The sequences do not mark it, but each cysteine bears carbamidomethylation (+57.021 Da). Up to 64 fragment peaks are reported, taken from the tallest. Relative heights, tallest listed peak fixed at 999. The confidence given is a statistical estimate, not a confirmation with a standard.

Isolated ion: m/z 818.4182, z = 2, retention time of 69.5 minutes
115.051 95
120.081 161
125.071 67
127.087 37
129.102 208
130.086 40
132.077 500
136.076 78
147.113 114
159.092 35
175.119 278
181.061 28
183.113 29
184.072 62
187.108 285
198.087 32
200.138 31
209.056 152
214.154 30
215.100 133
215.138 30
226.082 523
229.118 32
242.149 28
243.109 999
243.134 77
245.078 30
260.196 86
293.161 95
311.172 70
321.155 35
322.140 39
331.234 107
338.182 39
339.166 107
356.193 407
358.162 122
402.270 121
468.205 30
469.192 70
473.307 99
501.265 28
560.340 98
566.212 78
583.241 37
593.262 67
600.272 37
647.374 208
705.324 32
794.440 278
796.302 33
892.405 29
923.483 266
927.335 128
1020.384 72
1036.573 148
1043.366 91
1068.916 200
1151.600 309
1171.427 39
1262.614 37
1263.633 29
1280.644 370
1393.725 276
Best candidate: NQLEDLEFSSAAAIK
Probability correct: 0.99
Chemical formula: C71H114N18O26; Calculated mass: 1634.8152 Da; Precursor mass error: +4.1 ppm; Intensity explained: 65%; Backbone bonds with an ion: 13 of 14; Residues the ladder does not order: N1-Q2
Identified fragments: 243.109: b_2, 226.082: b_2-NH3, 356.193: b_3, 1280.644: y_12, 1151.600: y_11, 794.440: y_8, 1393.725: y_13, 923.483: y_9, 647.374: y_7, 129.102: y_1-H2O, 120.081: imm(F), 1036.573: y_10, 358.162: int(LED), 402.270: y_4, 147.113: y_1, 339.166: b_3-NH3, 331.234: y_3, 473.307: y_5, 560.340: y_6, 260.196: y_2, 243.134: int(LE), 130.086: y_1-NH3, 338.182: b_3-H2O, 322.140: int(FSS), 583.241: b_5-NH3, 1262.614: y_12-H2O, 229.118: int(DL), 245.078: int(ED), 468.205: b_4-NH3, 215.138: int(LE-CO), 214.154: int(QL-CO), 242.149: int(QL)

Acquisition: Species sampled: Dreissena polymorpha. The digest was prepared with trypsin. Instrument | Q Exactive.